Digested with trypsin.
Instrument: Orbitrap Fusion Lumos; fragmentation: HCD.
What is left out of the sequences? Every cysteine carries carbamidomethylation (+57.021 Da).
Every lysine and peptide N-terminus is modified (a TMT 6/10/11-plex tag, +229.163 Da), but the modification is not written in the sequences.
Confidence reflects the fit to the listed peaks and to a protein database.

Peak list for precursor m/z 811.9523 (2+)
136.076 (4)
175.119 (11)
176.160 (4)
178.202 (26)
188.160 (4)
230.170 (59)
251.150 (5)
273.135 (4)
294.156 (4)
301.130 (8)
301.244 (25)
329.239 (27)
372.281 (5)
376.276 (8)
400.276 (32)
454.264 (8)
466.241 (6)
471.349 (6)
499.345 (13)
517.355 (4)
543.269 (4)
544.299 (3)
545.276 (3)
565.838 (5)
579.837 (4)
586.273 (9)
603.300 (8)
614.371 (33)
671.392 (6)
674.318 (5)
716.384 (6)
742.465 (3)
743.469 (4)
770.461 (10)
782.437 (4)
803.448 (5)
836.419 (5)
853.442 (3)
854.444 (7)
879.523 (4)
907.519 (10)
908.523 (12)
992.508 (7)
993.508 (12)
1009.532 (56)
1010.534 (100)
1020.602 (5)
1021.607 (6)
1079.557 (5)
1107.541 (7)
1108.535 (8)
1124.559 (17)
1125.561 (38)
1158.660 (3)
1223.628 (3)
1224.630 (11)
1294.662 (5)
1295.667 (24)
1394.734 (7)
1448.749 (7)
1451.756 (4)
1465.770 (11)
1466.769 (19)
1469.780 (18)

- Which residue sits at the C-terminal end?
  R = arginine.

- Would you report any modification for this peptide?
  Yes. Modification list: deamidation on N4.

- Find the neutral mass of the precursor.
  It is 1621.890 Da, since (m/z − 1.00728) × 2 gives that value.

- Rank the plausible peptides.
  1. VAVN(+0.98)GVHLHYQR (0.99)

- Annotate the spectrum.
  136.08: imm(Y), 175.12: y1+, 230.17: whole tag, 251.15: internal-HL, 273.14: internal-HY-CO, 294.16: internal-GVH, 301.13: internal-HY, 301.24: a1+, 329.24: b1+, 372.28: a2+, 400.28: b2+, 454.26: b7++, 466.24: y3+, 471.35: a3+, 499.35: b3+, 586.27: y4-NH3+, 603.30: y4+, 614.37: b4+, 671.39: b5+, 716.38: y5+, 742.47: a6+, 770.46: b6+, 836.42: y6-NH3+, 853.44: y6+, 879.52: a7+, 907.52: b7+, 908.52: b7+ M+1, 992.51: y8-NH3+, 1009.53: y8+, 1020.60: b8+, 1107.54: y9-NH3+, 1108.54: y9-NH3+ M+1, 1124.56: y9+, 1223.63: y10+, 1294.66: y11+

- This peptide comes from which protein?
  Serine hydrolase BPHL (Bphl, Q8R164), residues 44 to 55.

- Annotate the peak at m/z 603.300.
  What appears at m/z 603.300 is y4+, namely the last 4 residues (HYQR), charge 1+.

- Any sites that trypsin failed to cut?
  No site was missed.

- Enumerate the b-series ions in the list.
  b1, b2, b3, b4, b5, b6, b7 and b8.